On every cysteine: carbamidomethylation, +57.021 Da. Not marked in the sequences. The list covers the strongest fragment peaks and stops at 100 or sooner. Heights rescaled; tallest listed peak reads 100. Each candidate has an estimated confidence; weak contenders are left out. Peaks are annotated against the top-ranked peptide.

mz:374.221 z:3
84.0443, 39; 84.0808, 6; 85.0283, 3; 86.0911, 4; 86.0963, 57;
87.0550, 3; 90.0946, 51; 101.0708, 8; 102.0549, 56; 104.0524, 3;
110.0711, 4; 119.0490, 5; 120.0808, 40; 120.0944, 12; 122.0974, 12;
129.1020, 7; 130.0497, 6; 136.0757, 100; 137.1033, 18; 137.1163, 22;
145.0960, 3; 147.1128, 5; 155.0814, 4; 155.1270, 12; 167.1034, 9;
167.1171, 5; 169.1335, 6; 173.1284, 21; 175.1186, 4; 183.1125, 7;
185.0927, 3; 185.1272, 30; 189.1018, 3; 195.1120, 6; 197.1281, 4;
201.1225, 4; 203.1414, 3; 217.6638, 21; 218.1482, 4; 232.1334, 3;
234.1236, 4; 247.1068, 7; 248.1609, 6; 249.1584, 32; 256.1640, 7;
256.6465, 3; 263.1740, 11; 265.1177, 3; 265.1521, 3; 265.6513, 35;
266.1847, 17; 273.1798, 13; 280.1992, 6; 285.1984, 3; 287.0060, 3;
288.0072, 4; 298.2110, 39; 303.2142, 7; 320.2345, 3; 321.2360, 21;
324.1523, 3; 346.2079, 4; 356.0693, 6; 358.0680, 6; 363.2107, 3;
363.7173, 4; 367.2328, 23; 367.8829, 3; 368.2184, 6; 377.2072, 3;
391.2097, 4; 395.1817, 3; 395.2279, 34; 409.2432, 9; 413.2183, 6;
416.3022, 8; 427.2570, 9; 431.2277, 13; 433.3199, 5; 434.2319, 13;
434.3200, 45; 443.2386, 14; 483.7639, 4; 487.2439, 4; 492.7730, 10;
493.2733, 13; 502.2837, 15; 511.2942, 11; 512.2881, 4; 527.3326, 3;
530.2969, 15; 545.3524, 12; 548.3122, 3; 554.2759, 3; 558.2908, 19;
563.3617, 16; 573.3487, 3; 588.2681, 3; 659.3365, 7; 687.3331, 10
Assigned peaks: 155.1270 y1 +K[+8.0142], 321.2360 y2 +R[+10.0083], 434.3200 y3 +L, 217.6638 y3++, 563.3617 y4 +E, 363.7173 y5++ +Y, 511.2942 y7++ +R[+10.0083]E, 266.1847 b2 +VR[+10.0083], 395.2279 b3 +E, 558.2908 b4 +Y, 687.3331 b5 +E, 483.7639 b7++ +LR[+10.0083], 137.1163 y1-H2O, 545.3524 y4-H2O, 273.1798 y4-H2O++, 502.2837 y7-H2O++, 249.1584 b2-NH3, 367.2328 a3, 530.2969 a4, 659.3365 a5, 368.2184 precursor-H2O+++, 409.2432 internal ELR[+10.0083], 588.2681 internal R[+10.0083]EYE, 84.0443 E-H2O immonium, 86.0963 L/I immonium, 102.0549 E immonium, 136.0757 Y immonium
Top hit: VR[+10.0083]EYELR[+10.0083]K[+8.0142]
Confidence: almost certain
Modified residues: a heavy SILAC label on R2, a heavy SILAC label on R7 and a heavy SILAC label on K8
Calculated monoisotopic mass: 1119.6395 Da
Matched intensity: 51%
Bonds covered: 7 of 7
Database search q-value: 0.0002

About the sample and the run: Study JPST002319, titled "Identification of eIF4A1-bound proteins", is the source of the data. Organism: Homo sapiens. Sample details: strain: HEK293; material: cells; extract: streptavidin pulldown; silac mix: light naive cells vs heavy SBP-tagged eIF4A1-expressing cells. Protease used: trypsin. For these measurements the instrument was Q Exactive.